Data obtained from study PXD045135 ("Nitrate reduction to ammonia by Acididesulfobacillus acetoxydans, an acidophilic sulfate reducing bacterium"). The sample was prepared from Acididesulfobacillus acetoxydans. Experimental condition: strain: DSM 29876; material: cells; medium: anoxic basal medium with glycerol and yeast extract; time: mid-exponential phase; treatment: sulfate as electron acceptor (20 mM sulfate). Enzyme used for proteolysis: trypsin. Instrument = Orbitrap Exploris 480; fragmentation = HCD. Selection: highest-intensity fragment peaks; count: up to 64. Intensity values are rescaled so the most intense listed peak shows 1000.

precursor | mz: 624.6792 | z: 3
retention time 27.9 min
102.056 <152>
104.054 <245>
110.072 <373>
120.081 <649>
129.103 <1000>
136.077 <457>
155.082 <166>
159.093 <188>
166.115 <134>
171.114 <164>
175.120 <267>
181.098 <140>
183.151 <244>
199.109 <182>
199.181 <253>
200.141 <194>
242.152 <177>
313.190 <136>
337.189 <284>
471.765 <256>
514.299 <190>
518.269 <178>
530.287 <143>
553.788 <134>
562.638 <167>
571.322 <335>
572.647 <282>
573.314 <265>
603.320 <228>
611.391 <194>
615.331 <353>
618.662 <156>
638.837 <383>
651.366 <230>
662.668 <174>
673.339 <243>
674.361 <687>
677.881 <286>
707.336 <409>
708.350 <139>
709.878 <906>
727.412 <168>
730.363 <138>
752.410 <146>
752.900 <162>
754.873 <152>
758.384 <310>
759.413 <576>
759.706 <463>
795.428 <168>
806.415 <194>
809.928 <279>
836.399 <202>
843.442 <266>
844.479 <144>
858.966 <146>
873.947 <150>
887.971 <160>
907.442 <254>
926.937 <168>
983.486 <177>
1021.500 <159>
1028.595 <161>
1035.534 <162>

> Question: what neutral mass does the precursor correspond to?
Multiplying (m/z − 1.00728) by 3 gives a neutral mass of 1871.016 Da.

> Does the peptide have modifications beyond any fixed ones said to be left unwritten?
The answer is yes: oxidation on M14.

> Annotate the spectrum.
Imm-E (102.056), Imm-M (104.054), a2 (129.103), y1 (175.120), VAA internal (242.152), VAAA internal (313.190), b4-H2O (337.189), y10++ (518.269), y11++ (553.788), y12-CH4SO++ (571.322), y18+++ (572.647), y12++ (603.320), y13++ (638.837), y14++ (674.361), y15-CH4SO++ (677.881), y15++ (709.878), y16-CH4SO++ (727.412), y16++ (759.413), y8 (836.399), y9-CH4SO (843.442), y9 (907.442), y10 (1035.534)

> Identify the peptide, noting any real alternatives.
1. VGPTVAAAVAKAAM[Oxidation]ESGVAR | 99%